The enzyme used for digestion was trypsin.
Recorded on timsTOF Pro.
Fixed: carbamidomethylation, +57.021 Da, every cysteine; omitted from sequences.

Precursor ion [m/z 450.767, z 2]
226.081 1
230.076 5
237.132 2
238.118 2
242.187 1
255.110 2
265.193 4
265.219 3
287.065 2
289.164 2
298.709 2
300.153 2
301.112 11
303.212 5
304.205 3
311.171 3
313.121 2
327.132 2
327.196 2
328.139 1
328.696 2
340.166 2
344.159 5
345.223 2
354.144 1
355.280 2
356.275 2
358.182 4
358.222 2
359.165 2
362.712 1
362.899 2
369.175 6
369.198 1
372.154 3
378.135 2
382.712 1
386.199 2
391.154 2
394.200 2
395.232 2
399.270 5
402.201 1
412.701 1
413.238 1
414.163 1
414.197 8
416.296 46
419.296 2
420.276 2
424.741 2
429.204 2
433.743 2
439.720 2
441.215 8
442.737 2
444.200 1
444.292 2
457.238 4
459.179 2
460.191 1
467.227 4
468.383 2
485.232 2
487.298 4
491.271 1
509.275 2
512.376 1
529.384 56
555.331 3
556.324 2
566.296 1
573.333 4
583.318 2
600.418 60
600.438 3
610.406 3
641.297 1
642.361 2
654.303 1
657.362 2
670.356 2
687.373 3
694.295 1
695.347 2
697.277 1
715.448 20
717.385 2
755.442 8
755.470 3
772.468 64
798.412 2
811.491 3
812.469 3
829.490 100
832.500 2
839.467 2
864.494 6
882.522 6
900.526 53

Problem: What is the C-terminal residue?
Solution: Arginine (R).

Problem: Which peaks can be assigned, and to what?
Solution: y2 +KR = 303.212; y3 +L = 416.296; y4 +L = 529.384; y4^2 = 265.193; y5 +A = 600.418; y6 +D = 715.448; y6^2 = 358.222; y7 +G = 772.468; y8 +G = 829.490; b4 = 301.112; b5 +A = 372.154; b6 +L = 485.232; y3-17 = 399.270; y7-17 = 755.442; y8-18 = 811.491; y8-17 = 812.469; b5-18 = 354.144; b6-18 = 467.227; a5 = 344.159; a6 = 457.238; precursor = 900.526; int(GGD) = 230.076; int(LK) = 242.187; int(DAL) = 300.153; int(DALL) = 413.238

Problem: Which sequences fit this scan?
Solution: AGGDALLKR
Confidence in the match: firm, 99%
Other contenders: -

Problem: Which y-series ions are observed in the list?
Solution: y2, y3, y4, y5, y6, y7 and y8.

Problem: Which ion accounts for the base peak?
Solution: mz=829.490; ion=y8; description=the last 8 residues (GGDALLKR), charge 1+

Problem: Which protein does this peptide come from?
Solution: Uroporphyrinogen decarboxylase (hemE, B8GW41), residues 299 to 307.

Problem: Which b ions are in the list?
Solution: b4, b5 and b6.